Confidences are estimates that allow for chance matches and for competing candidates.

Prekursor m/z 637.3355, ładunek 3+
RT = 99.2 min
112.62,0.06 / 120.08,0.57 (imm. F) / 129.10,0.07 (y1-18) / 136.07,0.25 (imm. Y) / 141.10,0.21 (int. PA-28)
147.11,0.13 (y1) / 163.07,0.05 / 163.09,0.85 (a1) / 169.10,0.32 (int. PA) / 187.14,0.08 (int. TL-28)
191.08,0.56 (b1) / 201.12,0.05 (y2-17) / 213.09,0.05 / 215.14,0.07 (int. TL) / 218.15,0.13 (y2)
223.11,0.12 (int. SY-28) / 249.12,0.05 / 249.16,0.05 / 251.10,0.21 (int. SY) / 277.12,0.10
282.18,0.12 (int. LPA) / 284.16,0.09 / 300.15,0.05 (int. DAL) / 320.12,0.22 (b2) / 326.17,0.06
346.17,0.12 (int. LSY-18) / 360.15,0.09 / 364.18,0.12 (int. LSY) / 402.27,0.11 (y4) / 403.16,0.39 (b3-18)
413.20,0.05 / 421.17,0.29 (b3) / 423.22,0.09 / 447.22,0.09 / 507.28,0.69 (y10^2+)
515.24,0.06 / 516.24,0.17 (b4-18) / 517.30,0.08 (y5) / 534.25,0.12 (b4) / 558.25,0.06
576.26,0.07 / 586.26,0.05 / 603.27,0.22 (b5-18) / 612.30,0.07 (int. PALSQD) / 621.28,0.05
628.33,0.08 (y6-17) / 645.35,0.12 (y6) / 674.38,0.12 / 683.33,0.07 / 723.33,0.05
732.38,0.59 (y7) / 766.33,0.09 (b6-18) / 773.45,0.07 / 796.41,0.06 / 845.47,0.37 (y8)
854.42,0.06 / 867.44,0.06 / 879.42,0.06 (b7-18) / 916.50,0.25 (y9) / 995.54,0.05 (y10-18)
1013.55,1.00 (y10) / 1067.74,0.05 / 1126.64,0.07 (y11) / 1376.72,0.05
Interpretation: (+43.01)-FETLSYLPALSQDALAK
Chance of being right: 90%
Next best: -
Calculated mass: 1908.9833 Da
Precursor error: +0.7 ppm
Explained intensity: 84%
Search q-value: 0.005
Stretches of unproven order: S5-Y6, A14-L15

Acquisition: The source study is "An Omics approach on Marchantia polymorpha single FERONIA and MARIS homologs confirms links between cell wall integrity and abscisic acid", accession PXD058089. The analysed material came from Marchantia polymorpha. Experimental condition: run type: fraction series; material: thallus with rhizoids; pooled conditions: Tak-1, Tak-2, Mpfer-1, Mpmri-1; extract: strong cation exchange fractionation; fraction: SCX fraction 5. Proteolysis: trypsin. The instrument in this experiment was Q Exactive Plus; ions were fragmented by HCD.